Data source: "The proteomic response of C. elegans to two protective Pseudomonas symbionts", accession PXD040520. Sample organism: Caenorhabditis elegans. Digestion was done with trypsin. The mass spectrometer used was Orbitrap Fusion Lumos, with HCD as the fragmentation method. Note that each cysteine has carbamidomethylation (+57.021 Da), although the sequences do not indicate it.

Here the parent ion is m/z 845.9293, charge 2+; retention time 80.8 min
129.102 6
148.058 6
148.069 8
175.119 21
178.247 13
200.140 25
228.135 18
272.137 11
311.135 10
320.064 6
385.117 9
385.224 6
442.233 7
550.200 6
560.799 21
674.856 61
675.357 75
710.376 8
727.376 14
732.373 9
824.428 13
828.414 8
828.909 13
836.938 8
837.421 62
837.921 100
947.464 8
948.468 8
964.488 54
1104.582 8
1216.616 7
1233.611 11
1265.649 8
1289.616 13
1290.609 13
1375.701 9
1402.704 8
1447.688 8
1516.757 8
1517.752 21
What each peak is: y1 at 175.119 | y8 at 964.488 | y9++ at 560.799 | y11++ at 674.856 | y12++ at 732.373 | b2 at 228.135 | b4 at 442.233 | b6 at 727.376 | b7 at 824.428 | b11 at 1289.616 | b12 at 1402.704 | b13 at 1516.757 | y2-NH3 at 272.137 | y3-NH3 at 385.224 | y8-NH3 at 947.464 | a2 at 200.140 | parent-NH3++ at 837.421 | y11++ iso1 at 675.357 | parent-NH3++ iso1 at 837.921 | y8-NH3 iso1 at 948.468 | b11 iso1 at 1290.609
Sequence: NLDVERPSYTNLNR (very strong)
Precursor error: +0.4 ppm
Bonds covered: 9 of 13